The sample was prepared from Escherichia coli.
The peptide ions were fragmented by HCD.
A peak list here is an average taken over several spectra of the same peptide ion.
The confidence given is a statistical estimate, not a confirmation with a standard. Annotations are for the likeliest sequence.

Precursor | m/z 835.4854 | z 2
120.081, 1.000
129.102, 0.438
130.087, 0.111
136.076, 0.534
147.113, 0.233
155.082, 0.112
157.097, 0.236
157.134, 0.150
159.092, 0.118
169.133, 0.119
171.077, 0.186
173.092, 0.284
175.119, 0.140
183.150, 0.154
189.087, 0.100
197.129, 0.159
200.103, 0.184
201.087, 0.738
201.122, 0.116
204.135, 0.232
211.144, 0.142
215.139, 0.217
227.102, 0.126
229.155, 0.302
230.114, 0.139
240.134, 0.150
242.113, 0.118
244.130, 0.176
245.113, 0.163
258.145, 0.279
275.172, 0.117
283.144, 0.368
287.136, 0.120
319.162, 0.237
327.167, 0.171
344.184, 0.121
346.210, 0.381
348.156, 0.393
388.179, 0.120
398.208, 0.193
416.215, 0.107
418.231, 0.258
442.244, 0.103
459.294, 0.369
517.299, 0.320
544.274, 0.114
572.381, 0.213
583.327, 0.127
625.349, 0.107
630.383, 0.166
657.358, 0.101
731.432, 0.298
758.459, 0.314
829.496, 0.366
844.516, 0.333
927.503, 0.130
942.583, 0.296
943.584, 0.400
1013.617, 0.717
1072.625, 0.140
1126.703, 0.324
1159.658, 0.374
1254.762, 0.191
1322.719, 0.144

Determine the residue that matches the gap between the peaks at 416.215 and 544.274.
The two peaks differ by 128.059; this matches glutamine (Q), residue mass 128.059.

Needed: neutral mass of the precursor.
Evaluating 2 × (m/z − 1.00728) gives 1668.956 Da.

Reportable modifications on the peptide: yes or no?
Negative.

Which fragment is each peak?
147.113 y(1)
275.172 y(2)
346.210 y(3)
459.294 y(4)
572.381 y(5)
758.459 y(6)
829.496 y(7)
942.583 y(8)
1013.617 y(9)
1126.703 y(10)
1254.762 y(11)
157.097 b(2)
258.145 b(3)
416.215 b(5)
544.274 b(6)
657.358 b(7)
130.087 y(1)-NH3
240.134 b(3)-H2O
327.167 b(4)-H2O
398.208 b(5)-H2O
129.102 a(2)
287.136 int. SAQ
388.179 int. TSAQ
442.244 int. ALAW
159.092 immonium W

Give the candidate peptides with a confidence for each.
GVTSAQIALAWLLAQK [99%]